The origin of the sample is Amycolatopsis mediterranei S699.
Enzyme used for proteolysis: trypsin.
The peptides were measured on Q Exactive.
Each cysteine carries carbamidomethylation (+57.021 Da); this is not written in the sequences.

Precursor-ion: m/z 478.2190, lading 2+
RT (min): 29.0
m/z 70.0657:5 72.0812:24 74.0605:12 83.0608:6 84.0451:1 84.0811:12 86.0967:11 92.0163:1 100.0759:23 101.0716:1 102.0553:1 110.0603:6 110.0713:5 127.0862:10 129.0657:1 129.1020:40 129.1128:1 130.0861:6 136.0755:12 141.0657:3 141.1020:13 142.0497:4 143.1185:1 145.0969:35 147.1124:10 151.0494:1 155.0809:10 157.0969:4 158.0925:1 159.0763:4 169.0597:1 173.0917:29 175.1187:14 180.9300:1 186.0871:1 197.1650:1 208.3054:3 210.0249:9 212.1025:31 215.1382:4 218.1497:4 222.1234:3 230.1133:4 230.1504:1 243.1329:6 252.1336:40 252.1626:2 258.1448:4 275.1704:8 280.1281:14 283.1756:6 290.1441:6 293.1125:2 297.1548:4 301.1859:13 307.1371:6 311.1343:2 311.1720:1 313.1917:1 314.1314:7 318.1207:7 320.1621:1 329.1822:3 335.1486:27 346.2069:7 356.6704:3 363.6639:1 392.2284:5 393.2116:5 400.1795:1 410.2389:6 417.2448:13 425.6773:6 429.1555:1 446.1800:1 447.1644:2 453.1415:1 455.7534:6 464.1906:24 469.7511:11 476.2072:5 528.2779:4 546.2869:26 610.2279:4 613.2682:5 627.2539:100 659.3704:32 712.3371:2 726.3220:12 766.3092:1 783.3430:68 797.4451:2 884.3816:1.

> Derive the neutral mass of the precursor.
954.423 Da, from (m/z − 1.00728) × 2.

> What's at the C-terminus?
Arginine (R)

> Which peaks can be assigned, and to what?
175.1187 y1 +R; 335.1486 y2 +C; 464.1906 y3 +E; 627.2539 y4 +Y; 314.1314 y4^2; 726.3220 y5 +V; 363.6639 y5^2; 783.3430 y6 +G; 173.0917 b2 +AT; 230.1133 b3 +G; 329.1822 b4 +V; 158.0925 y1-NH3; 318.1207 y2-NH3; 446.1800 y3-H2O; 447.1644 y3-NH3; 610.2279 y4-NH3; 155.0809 b2-H2O; 212.1025 b3-H2O; 311.1720 b4-H2O; 145.0969 a2; 301.1859 a4; 129.1020 GV-CO internal; 141.0657 TG-H2O internal; 157.0969 GV internal; 159.0763 TG internal; 258.1448 TGV internal; 293.1125 YE internal; 320.1621 GVY internal; 453.1415 YEC internal; 72.0812 V immonium; 74.0605 T immonium; 84.0451 E-H2O immonium; 102.0553 E immonium; 129.1128 R immonium; 136.0755 Y immonium

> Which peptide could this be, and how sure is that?
ATGVYECR 99%

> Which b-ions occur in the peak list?
b2, b3 and b4.